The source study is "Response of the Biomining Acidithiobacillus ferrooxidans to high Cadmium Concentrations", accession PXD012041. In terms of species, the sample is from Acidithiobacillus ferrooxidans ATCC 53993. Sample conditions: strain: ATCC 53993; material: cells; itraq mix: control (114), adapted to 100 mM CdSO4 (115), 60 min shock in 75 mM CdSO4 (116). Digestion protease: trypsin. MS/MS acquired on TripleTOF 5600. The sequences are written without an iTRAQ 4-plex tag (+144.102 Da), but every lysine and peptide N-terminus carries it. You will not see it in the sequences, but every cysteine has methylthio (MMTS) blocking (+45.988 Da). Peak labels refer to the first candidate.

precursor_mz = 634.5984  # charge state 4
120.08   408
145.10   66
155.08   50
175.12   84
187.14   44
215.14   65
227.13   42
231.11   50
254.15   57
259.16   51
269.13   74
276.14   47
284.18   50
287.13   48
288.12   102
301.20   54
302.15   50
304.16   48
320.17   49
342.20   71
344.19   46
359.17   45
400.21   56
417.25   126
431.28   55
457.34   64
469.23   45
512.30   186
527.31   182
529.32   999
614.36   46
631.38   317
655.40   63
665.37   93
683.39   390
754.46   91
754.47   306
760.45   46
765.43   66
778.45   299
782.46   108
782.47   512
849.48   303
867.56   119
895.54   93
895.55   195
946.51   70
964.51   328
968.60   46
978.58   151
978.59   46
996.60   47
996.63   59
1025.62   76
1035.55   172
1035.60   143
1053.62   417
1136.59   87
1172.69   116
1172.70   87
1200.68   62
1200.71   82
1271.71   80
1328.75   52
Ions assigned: 120.08 Imm-F, 175.12 y1, 215.14 internal LT, 254.15 internal PGV, 287.13 y2-NH3, 342.20 b5++, 400.21 y3-NH3, 417.25 y3, 512.30 b3-NH3, 527.31 b9++, 529.32 b3, 614.36 y5-NH3, 631.38 y5, 655.40 a5, 683.39 b5, 754.47 a6, 765.43 b6-NH3, 778.45 y6, 782.47 b6, 849.48 y7, 895.55 b7, 946.51 y8-H2O, 964.51 y8, 968.60 a8, 978.59 b8-H2O, 996.60 b8, 1025.62 a9, 1035.55 y9, 1035.60 b9-H2O, 1053.62 b9, 1136.59 y10, 1172.69 a10, 1200.68 b10, 1271.71 b11, 1328.75 b12
Best match: RIDPGVLTGFAGATADAFTLLER
Match confidence: 0.99
Mods: only the fixed ones
Chemical formula: C111[13C]3H183N30[15N]O34
Theoretical neutral mass: 2534.3615 Da
Error: +1.2 ppm
Share of listed intensity explained: 77%
Measured neutral mass: 2534.364 Da